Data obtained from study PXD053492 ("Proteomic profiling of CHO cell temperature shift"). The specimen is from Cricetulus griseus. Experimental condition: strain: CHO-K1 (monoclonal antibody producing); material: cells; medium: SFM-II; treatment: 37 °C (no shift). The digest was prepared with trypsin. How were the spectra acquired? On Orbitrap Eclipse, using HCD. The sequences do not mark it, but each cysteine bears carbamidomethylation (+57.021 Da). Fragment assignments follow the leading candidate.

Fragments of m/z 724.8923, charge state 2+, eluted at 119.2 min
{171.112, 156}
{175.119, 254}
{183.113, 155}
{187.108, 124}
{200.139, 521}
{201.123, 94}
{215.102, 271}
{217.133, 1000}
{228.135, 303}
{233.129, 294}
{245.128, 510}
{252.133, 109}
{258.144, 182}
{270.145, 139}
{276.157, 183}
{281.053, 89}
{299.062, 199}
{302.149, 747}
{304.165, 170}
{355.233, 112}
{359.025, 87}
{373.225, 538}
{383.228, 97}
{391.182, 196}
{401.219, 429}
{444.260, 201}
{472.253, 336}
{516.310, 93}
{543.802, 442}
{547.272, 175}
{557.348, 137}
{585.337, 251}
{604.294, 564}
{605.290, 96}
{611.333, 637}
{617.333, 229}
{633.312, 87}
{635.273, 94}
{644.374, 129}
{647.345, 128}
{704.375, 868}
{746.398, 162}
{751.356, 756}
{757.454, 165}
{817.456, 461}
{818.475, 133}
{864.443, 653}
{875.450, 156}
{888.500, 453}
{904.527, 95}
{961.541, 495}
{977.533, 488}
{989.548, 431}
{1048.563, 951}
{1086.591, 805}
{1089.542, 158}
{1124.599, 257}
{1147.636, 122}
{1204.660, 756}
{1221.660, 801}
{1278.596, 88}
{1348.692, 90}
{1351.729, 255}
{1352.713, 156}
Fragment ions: 175.119: y1, 516.310: y4, 644.374: y5, 757.454: y6, 904.527: y7, 961.541: y8, 1124.599: y9, 1221.660: y10, 611.333: y10^2+, 228.135: b2, 444.260: y7-NH3^2+, 200.139: a2
Ranking:
* NLPYGFLQELVR | fairly high, 90%
Mods: none | Chemical formula: C68H105N17O18 | Theoretical neutral mass: 1447.7823 Da | Precursor mass error: -8.5 ppm | Intensity explained: 19% | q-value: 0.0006 | Residues whose order the peaks leave open: N1-L2, E9-V11
Looks chimeric with: PFGVALLFGGVDEK (2+), giving 245.128: b2, 276.157: y2, 302.149: b3, 391.182: y3, 401.219: b4, 472.253: b5, 547.272: y5, 585.337: b6, 604.294: y6, 751.356: y7, 864.443: y8, 977.533: y9, 1048.563: y10, 1147.636: y11, 1204.660: y12, 1351.729: y13